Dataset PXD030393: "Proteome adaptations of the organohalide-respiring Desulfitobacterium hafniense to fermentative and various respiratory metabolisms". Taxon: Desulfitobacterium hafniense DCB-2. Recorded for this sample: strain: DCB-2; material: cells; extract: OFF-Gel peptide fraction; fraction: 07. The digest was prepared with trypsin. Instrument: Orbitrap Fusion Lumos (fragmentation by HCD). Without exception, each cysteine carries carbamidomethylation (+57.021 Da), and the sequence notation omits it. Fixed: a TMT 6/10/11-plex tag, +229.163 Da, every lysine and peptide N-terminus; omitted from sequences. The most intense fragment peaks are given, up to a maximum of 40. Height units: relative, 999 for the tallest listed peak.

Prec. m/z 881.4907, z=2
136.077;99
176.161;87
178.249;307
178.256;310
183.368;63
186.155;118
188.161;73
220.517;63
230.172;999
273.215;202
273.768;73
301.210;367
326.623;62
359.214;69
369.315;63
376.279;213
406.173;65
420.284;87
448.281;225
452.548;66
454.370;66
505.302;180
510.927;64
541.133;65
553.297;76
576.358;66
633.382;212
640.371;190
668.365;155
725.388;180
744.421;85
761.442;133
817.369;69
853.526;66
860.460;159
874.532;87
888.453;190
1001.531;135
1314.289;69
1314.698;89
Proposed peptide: AFGYGYLQGAEK 99%
Elemental formula: C77[13C]8H126N16[15N]2O22 | Monoisotopic mass: 1760.9503 Da | Explained intensity: 68% | Source protein: Basic membrane lipoprotein (Dhaf_2259, B8FSS9) | Location: 190-201 | Neutral mass: 1760.967 Da | Cleavage: one end was not made by the enzyme | Stretches of unproven order: A10-E11
Fragment assignments: 376.279 is y1+, 576.358 is y3+, 633.382 is y4+, 761.442 is y5+, 874.532 is y6+, 1314.698 is y10+, 301.210 is b1+, 448.281 is b2+, 505.302 is b3+, 668.365 is b4+, 725.388 is b5+, 888.453 is b6+, 1001.531 is b7+, 744.421 is y5-NH3+, 273.215 is a1+, 420.284 is a2+, 640.371 is a4+, 860.460 is a6+, 136.077 is imm Y, 230.172 is tag ion